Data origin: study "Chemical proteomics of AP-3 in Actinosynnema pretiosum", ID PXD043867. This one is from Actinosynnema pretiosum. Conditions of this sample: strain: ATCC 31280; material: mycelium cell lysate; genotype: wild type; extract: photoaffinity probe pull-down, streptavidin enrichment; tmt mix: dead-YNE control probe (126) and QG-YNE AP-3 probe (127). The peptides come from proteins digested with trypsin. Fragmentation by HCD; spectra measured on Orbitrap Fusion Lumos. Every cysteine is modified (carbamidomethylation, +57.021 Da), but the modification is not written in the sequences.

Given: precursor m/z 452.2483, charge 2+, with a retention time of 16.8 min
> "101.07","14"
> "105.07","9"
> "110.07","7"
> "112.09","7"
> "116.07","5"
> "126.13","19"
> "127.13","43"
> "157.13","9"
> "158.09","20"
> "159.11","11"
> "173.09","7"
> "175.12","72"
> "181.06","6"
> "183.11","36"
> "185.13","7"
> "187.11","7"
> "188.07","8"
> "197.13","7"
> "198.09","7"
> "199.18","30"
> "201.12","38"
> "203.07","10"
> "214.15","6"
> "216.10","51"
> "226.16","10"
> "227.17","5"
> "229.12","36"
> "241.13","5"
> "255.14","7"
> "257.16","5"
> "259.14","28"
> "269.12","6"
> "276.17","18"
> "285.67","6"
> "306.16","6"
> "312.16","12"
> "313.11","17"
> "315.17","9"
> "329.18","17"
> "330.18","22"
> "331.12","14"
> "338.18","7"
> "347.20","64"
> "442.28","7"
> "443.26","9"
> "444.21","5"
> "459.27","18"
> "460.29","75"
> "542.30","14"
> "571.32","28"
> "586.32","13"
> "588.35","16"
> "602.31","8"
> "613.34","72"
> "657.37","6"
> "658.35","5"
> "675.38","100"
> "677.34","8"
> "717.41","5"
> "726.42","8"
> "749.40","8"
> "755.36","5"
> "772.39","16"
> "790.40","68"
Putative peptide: LDSQIATR (very strong, 99%)
Molecular formula: C37H66N12O14
Calculated monoisotopic mass: 902.4821 Da
Organism: Actinosynnema pretiosum
Precursor neutral mass: 902.482 Da
Order not shown by the fragments: none
Peaks accounted for: 175.12: y1, 276.17: y2, 347.20: y3, 460.29: y4, 588.35: y5, 675.38: y6, 790.40: y7, 229.12: b2, 444.21: b4, 158.09: y1-NH3, 259.14: y2-NH3, 330.18: y3-NH3, 443.26: y4-NH3, 571.32: y5-NH3, 285.67: y5-H2O++, 657.37: y6-H2O, 658.35: y6-NH3, 329.18: y6-H2O++, 772.39: y7-H2O, 201.12: a2, 157.13: int(IA-CO), 173.09: int(AT), 185.13: int(IA), 198.09: int(SQ-H2O), 203.07: int(DS), 216.10: int(SQ), 313.11: int(DSQ-H2O), 331.12: int(DSQ), 101.07: imm(Q), 112.09: imm(R-NH3)